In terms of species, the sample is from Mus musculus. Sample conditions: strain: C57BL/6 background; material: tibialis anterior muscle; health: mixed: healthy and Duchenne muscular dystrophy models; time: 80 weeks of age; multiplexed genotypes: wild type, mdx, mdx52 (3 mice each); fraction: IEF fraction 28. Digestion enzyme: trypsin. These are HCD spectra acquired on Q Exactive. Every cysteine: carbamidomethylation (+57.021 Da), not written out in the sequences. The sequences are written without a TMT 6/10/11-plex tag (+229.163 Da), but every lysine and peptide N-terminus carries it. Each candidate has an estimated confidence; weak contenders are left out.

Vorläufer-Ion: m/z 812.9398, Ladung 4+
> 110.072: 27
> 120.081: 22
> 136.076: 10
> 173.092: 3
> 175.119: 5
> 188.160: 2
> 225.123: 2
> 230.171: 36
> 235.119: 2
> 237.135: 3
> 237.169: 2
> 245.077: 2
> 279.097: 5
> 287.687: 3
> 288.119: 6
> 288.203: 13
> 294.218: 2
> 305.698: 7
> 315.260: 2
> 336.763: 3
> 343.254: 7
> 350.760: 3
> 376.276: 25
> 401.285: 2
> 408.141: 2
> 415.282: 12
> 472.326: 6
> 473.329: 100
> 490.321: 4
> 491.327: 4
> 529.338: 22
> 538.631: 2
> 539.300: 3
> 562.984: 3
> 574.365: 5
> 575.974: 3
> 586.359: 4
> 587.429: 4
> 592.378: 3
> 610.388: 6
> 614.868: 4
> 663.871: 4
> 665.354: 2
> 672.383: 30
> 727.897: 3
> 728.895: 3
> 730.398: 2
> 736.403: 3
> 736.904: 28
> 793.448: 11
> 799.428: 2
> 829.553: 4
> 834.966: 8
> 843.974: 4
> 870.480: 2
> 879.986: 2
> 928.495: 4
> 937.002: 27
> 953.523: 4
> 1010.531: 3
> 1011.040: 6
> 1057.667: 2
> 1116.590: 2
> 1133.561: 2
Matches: {"KIEIDNGDELTADFLYDEVHPK": "99%"}
PTMs: only the fixed ones
Bonds covered: 17 of 21
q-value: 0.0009
Species: Mus musculus
Assigned peaks:
| m/z | ion |
|---|---|
| 376.276 | y1+ |
| 473.329 | y2+ |
| 237.169 | y2++ |
| 610.388 | y3+ |
| 305.698 | y3++ |
| 953.523 | y6+ |
| 1116.590 | y7+ |
| 587.429 | b1+ |
| 294.218 | b1++ |
| 350.760 | b2++ |
| 829.553 | b3+ |
| 415.282 | b3++ |
| 1057.667 | b5+ |
| 529.338 | b5++ |
| 586.359 | b6++ |
| 614.868 | b7++ |
| 672.383 | b8++ |
| 736.904 | b9++ |
| 793.448 | b10++ |
| 843.974 | b11++ |
| 937.002 | b13++ |
| 1010.531 | b14++ |
| 592.378 | y3-H2O+ |
| 663.871 | b8-NH3++ |
| 727.897 | b9-H2O++ |
| 834.966 | b11-H2O++ |
| 870.480 | b12-H2O++ |
| 928.495 | b13-NH3++ |
| 173.092 | int TA |
| 235.119 | int HP |
| 237.135 | int VH |
| 245.077 | int DE |
| 279.097 | int YD |
| 288.119 | int TAD |
| 408.141 | int YDE |
| 110.072 | imm(H) |
| 120.081 | imm(F) |
| 136.076 | imm(Y) |
| 230.171 | cleaved tag |
| 1011.040 | b14++ isotope |